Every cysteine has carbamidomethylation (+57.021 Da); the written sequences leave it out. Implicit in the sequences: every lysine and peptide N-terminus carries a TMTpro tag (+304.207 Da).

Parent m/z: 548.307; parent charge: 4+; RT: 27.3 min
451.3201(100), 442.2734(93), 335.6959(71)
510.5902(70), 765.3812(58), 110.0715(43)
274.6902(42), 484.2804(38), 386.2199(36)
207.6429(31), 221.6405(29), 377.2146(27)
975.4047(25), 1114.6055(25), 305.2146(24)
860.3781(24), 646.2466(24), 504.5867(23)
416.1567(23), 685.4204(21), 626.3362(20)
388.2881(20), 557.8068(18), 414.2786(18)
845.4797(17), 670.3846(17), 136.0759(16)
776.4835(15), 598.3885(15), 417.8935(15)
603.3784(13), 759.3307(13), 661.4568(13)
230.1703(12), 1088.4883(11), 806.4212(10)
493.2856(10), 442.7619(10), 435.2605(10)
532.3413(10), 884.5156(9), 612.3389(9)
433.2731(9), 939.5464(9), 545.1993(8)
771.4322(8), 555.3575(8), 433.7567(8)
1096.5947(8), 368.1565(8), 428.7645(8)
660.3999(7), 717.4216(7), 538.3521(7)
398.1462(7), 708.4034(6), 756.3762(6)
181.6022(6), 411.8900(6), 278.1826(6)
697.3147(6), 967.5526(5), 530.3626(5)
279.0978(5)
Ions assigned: 451.3201 (y1 +K) | 274.6902 (y2^2 +P) | 661.4568 (y3 +I) | 776.4835 (y4 +D) | 939.5464 (y5 +Y) | 442.2734 (b1 +H) | 221.6405 (b1^2) | 555.3575 (b2 +L) | 278.1826 (b2^2) | 670.3846 (b3 +D) | 335.6959 (b3^2) | 771.4322 (b4 +T) | 386.2199 (b4^2) | 884.5156 (b5 +L) | 442.7619 (b5^2) | 493.2856 (b6^2 +T) | 1114.6055 (b7 +E) | 557.8068 (b7^2) | 626.3362 (b8^2 +H) | 417.8935 (b8^3) | 765.3812 (b10^2 +YD) | 510.5902 (b10^3) | 530.3626 (y2-18) | 377.2146 (b4-18^2) | 433.7567 (b5-18^2) | 967.5526 (b6-18) | 484.2804 (b6-18^2) | 1096.5947 (b7-18) | 756.3762 (b10-18^2) | 414.2786 (a1) | 279.0978 (internal-YD) | 368.1565 (internal-TEH) | 416.1567 (internal-HYD) | 545.1993 (internal-EHYD) | 110.0715 (imm(H)) | 136.0759 (imm(Y)) | 305.2146 (intact tag)
Candidate sequences:
1. HLDTLTEHYDIPK [0.99]
Modified residues: only the fixed ones
Matched intensity: 72%
Bonds covered: 12 of 12
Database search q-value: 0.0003
Source protein: Protein FAM32A (Fam32a, Q9CR80)
Taxon: Mus musculus
Neutral mass: 2189.199 Da
Order not shown by the fragments: none

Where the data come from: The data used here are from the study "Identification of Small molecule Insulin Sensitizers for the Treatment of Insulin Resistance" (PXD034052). Derived from Mus musculus. The sample: multiplex: pooled TMTpro-16plex channels of mixed experimental conditions. The digesting enzyme was trypsin. Precursors were fragmented using HCD; instrument: Orbitrap Eclipse.